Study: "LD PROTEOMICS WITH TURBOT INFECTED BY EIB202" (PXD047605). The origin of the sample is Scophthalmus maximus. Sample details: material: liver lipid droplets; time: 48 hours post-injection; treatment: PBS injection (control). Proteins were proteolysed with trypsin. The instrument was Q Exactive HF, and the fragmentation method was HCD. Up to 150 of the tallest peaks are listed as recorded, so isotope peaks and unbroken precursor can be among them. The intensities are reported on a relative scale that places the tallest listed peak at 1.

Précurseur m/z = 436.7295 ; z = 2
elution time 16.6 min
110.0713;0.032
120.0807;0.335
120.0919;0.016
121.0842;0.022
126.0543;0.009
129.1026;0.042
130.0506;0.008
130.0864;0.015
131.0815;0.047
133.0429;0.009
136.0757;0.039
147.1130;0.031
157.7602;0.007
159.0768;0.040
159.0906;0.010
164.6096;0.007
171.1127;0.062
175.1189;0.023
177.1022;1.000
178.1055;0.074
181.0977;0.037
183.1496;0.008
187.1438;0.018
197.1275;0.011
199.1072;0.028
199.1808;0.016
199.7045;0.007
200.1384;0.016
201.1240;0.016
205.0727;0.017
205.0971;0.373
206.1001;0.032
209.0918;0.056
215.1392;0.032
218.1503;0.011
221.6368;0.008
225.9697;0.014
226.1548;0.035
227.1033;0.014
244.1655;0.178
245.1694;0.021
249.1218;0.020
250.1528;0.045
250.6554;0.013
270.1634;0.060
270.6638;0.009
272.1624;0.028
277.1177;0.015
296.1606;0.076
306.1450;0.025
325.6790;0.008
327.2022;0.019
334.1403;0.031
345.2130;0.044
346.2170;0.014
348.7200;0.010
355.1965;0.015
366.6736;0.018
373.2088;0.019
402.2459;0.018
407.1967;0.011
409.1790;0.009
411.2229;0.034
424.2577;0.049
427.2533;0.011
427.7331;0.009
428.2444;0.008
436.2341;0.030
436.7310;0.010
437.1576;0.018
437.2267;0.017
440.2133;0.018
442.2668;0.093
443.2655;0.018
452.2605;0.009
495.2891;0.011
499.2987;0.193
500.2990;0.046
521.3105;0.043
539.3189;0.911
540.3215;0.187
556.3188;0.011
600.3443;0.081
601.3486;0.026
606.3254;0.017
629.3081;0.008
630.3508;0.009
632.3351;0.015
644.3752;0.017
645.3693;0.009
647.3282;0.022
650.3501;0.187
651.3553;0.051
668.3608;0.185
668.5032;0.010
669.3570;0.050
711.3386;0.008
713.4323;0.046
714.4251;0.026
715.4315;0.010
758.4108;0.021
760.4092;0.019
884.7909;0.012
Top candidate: GFEPPTPK
Assignment confidence: 0.99
Molecular formula: C41H61N9O12
Calculated mass: 871.4440 Da
Mass error: +0.5 ppm
Bonds covered: 6 of 7
Order not shown by the fragments: G1-F2
Peak labels: {"147.11": "y1", "244.17": "y2", "345.21": "y3", "442.27": "y4", "221.64": "y4^2+", "539.32": "y5", "270.16": "y5^2+", "668.36": "y6", "205.10": "b2", "334.14": "b3", "129.10": "y1-18", "130.09": "y1-17", "226.15": "y2-18", "327.20": "y3-18", "424.26": "y4-18", "521.31": "y5-18", "650.35": "y6-18", "325.68": "y6-18^2+", "177.10": "a2", "306.15": "a3", "436.73": "p^2+", "171.11": "internal PT-28", "181.10": "internal PT-18", "199.11": "internal PT", "209.09": "internal EP-18", "227.10": "internal EP", "249.12": "internal FE-28", "277.12": "internal FE", "296.16": "internal PPT", "120.08": "immonium F", "121.08": "immonium F M+1", "178.11": "a2 M+1", "206.10": "b2 M+1", "245.17": "y2 M+1", "270.66": "y5^2+ M+1", "346.22": "y3 M+1", "540.32": "y5 M+1", "651.36": "y6-18 M+1"}
Another precursor seems to contribute: SALTPGGLR [z=2] - b2 159.08, y1 175.12, b3 272.16, b4 373.21, y4 402.25, y5 499.30, y6 600.34, y7 713.43